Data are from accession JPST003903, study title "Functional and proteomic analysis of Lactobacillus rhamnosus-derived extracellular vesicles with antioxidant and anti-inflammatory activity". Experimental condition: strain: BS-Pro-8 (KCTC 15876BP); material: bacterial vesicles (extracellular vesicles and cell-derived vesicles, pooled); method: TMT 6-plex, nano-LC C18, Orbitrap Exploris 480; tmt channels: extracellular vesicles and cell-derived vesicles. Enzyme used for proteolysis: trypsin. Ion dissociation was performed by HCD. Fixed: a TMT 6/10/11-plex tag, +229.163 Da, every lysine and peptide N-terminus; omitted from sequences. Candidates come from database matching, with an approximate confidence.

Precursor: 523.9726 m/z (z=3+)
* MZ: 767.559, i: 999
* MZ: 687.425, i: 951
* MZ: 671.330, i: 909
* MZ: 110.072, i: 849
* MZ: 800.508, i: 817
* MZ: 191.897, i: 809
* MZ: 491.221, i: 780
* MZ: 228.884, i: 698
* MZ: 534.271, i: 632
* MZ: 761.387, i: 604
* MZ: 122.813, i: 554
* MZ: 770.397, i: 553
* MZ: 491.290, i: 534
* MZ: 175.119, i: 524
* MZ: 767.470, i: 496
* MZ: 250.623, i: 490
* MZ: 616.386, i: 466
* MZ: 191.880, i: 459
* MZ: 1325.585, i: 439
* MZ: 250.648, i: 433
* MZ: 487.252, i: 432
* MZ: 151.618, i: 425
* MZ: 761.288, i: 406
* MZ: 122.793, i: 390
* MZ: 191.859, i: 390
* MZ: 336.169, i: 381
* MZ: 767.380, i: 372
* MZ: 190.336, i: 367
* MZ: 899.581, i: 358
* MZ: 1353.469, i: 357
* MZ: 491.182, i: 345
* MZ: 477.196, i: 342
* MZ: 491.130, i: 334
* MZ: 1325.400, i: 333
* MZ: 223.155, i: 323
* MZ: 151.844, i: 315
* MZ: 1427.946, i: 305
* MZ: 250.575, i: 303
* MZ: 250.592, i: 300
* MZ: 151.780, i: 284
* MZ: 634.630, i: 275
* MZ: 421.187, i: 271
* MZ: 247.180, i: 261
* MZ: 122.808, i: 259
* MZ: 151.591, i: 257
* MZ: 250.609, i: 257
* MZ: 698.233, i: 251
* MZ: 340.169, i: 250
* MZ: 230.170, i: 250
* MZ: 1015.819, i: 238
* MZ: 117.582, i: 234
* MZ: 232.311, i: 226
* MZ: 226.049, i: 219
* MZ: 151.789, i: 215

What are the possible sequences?
TLATAIVHIMDR
How sure: 99%
Other contenders: n/a

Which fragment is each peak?
110.072 → imm. H
175.119 → y1
230.170 → intact tag
336.169 → y5^2+
421.187 → y3
534.271 → y4
616.386 → b4
671.330 → y5
687.425 → b5
770.397 → y6
800.508 → b6
899.581 → b7

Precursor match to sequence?
Theory gives m/z 523.9710; the error is then +3.1 ppm.